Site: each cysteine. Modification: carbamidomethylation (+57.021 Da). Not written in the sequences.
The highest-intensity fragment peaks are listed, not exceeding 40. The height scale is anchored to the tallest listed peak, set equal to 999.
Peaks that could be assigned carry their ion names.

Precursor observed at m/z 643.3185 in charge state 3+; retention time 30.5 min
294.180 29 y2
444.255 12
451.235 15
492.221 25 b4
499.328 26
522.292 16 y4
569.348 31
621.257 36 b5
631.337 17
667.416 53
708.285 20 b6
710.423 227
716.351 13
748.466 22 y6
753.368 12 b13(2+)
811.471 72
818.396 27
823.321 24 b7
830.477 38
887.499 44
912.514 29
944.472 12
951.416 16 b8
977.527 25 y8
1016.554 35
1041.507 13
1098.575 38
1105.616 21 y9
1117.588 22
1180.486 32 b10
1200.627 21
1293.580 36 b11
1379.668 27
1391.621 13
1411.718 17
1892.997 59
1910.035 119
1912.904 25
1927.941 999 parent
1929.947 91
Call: RDGYESDKNDIIVEFK [high, 90%]
Mods: none
Elemental formula: C84H130N22O30
Monoisotopic mass: 1926.9323 Da
Likely also present: KQPITVYGETTPNPAALK/3 at m/z 643.35, with b6 = 667.416 | y7 = 710.423 | y8 = 811.471 | b7 = 830.477 | b8 = 887.499 | y9 = 912.514 | y11 = 1098.575 | b10 = 1117.588

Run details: Sampled organism(s): Flavobacterium johnsoniae. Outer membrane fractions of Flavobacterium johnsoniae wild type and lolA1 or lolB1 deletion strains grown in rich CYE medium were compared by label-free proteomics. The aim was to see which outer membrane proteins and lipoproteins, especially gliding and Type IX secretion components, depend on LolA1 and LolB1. Digestion protease: trypsin. Measured on timsTOF Pro.